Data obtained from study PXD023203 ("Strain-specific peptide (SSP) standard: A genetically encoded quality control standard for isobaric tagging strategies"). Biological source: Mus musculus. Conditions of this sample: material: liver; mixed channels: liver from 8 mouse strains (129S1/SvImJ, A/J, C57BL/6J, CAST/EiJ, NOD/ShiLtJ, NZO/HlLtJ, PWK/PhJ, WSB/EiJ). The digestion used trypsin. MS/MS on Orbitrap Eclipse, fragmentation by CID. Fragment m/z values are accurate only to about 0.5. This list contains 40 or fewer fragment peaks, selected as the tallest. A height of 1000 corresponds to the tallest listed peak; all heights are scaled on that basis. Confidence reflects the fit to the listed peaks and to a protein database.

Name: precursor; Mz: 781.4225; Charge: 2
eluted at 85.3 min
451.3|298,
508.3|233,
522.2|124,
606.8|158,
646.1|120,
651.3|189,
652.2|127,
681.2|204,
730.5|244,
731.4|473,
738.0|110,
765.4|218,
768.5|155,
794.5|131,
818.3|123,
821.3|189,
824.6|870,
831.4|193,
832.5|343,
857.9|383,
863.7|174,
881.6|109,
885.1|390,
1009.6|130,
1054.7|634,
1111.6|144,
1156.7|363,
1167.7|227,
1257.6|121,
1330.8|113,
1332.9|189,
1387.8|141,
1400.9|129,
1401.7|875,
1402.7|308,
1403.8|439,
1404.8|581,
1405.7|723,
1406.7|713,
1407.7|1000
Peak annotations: y4+ at 508.3; y6+ +ME at 768.5; y7+ +L at 881.6; y8+ +Q at 1009.6; y9+ +F at 1156.7; b3+ +[TMTpro]-TFQ at 681.2; b4+ +L at 794.5; b6+ +ME at 1054.7; b7+ +L at 1167.7; b8+ +Y at 1330.8; b9+ +G at 1387.8
Best candidate: [TMTpro]-TFQLMELYGR - secure, 99%
Modifications: a TMTpro tag on the N-terminus; Calculated mass: 1560.8295 Da; Precursor mass error: +0.6 ppm; Bonds covered: 8 of 9; Observed mass: 1560.830 Da